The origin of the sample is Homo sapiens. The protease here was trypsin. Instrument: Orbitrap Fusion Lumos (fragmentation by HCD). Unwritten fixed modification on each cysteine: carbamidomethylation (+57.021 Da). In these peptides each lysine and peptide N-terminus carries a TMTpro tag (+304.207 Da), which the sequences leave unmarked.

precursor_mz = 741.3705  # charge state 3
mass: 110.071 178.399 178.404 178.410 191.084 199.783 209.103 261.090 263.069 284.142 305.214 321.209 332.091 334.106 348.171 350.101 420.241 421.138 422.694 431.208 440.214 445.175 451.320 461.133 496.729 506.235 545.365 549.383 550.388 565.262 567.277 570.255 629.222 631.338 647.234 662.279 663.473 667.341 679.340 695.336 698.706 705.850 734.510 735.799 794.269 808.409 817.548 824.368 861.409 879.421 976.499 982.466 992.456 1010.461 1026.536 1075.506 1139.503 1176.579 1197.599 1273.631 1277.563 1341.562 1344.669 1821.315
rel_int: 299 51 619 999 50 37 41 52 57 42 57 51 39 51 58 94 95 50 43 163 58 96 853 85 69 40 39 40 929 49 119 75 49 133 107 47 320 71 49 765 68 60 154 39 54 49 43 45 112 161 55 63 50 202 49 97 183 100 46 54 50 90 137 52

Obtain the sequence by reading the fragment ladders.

Precursor m/z 741.3705 at 3+ works out to 2221.090 Da neutral mass.

For the y series, read from the C-terminus and start from water plus a proton (19.018):
y1 451.320: +432.302 = K(+304.21)
y2 550.388: +99.068 = V
y3 663.473: +113.085 = L/I
y4 734.510: +71.037 = A
Difference between MH+ and the last y ion: 1487.59 = an open gap

We read the b series from the N-terminus, starting from a proton (1.007):
b1 420.241: +419.234 = D with the terminal +304.21
b2 567.277: +147.036 = M(+15.99)
b3 695.336: +128.059 = Q
b5 879.421: +184.085 = possibly P + S
b6 1010.461: +131.040 = M
b7 1139.503: +129.042 = E
b9 1341.562: +202.059 = possibly A + M, or D + S

Joining the ladders at b 1341.562 and y 734.510: 147.03 = M(+15.99)

Putting the steps together: DM(+15.99)Q(184.085 Da)ME(202.059 Da)M(+15.99)ALVK. This is not a full sequence. Read L as L or I.

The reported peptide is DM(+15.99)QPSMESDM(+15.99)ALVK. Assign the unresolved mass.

- PS: calculated 184.085, observed 184.085
- SD: calculated 202.059, observed 202.059
Its calculated mass is 2221.093 Da, and the precursor gives 2221.090.

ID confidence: firm, 99%
Peak assignments: y1 at 451.32, y2 at 550.39, y3 at 663.47, y4 at 734.51, b1 at 420.24, b2 at 567.28, b3 at 695.34, b5 at 879.42, b6 at 1010.46, b7 at 1139.50, b9 at 1341.56, y5-CH4SO at 817.55, b3-CH4SO at 631.34, b5-H2O at 861.41, b6-H2O at 992.46, b7-CH4SO at 1075.51, b9-CH4SO at 1277.56, a3 at 667.34, a6 at 982.47, internal ME at 261.09, internal DM(+15.99) at 263.07, internal SDM(+15.99)-H2O at 332.09, internal DM(+15.99)A at 334.11, internal SDM(+15.99) at 350.10, internal SDM(+15.99)A at 421.14, internal PSME at 445.18, internal PSMESD at 647.23, cleaved tag at 305.21